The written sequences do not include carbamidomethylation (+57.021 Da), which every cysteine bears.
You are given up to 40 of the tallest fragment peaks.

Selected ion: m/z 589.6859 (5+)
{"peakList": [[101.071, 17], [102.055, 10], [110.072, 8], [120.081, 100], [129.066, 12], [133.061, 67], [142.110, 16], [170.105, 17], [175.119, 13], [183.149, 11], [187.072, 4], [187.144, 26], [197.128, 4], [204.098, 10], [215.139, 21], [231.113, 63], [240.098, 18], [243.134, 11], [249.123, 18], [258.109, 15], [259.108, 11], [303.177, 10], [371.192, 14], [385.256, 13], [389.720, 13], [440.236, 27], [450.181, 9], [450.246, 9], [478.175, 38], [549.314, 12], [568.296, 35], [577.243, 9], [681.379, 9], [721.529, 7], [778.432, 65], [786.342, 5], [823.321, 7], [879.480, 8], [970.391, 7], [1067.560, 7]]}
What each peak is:
m/z 101.071: imm(Q)
m/z 102.055: a1
m/z 110.072: imm(H)
m/z 120.081: imm(F)
m/z 175.119: y1
m/z 215.139: LE-CO internal
m/z 240.098: EQ-H2O internal
m/z 243.134: LE internal
m/z 249.123: a2
m/z 258.109: EQ internal
m/z 259.108: b2-H2O
m/z 303.177: y2
m/z 371.192: LEQ internal
m/z 389.720: y6++
m/z 440.236: y3
m/z 568.296: y4
m/z 681.379: y5
m/z 778.432: y6
m/z 879.480: y7
m/z 1067.560: y9
Suggested sequence: EFLEQLPKDDHDDFFSTTPLQHQR as its M+1 isotope - high, 90%
Modifications: none
Chemical formula: C131H191N35O43
Cleavages seen: 8 of 23
From protein: Mis18-binding protein 1 (MIS18BP1, Q6P0N0)
Order taken from the database: E1-F15, S16-T17

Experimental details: The sample originates from Homo sapiens. Sample details: strain: U2OS; material: cells; method: Q Exactive HF; fraction: F2. Digestion protease: trypsin. Which fragmentation method? HCD.